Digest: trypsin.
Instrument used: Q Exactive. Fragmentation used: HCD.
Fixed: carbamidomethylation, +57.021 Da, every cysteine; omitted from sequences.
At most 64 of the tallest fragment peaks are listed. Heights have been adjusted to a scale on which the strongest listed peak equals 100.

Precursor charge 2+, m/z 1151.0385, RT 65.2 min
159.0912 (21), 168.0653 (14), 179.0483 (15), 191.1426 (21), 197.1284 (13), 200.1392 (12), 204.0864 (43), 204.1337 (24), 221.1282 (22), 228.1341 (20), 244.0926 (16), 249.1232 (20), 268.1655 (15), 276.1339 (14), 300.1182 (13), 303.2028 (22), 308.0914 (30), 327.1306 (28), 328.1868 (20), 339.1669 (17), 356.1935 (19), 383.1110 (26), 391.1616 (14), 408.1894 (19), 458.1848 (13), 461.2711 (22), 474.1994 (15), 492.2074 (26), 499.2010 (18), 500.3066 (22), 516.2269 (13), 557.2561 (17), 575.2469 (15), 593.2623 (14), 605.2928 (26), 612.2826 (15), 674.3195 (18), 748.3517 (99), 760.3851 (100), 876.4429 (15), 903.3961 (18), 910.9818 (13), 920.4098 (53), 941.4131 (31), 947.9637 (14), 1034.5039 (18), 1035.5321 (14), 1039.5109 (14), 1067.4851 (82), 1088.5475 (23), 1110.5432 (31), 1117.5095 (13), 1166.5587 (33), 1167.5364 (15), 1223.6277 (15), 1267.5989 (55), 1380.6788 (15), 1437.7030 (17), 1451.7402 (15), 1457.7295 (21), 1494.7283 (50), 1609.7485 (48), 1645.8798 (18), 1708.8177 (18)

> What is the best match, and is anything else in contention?
TFQDTVDGGLTVFCPSDSAVGK, very high, 99%

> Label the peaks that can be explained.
[(760.39, "y8"), (1067.49, "y10"), (1267.60, "y12"), (920.41, "y9"), (1494.73, "y15"), (1609.75, "y16"), (1166.56, "y11"), (492.21, "b4"), (204.13, "y2"), (461.27, "y5"), (221.13, "a2"), (303.20, "y3"), (249.12, "b2"), (228.13, "GGL internal"), (674.32, "b6-H2O"), (1708.82, "y17"), (557.26, "PSDSAV internal"), (1437.70, "y14"), (244.09, "QD internal"), (1380.68, "y13"), (474.20, "b4-H2O"), (575.25, "b5-H2O"), (593.26, "b5"), (276.13, "FQ internal"), (391.16, "FQD internal"), (300.12, "PSD internal"), (1117.51, "b11-H2O"), (458.18, "PSDSA internal")]

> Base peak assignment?
It is y8 at m/z 760.3851: the last 8 residues (PSDSAVGK), charge 1+.

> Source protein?
Fasciclin-like arabinogalactan protein 2 (FLA2, Q9SU13, Arabidopsis thaliana), residues 215 to 236 (other genes whose proteins hold it: 3).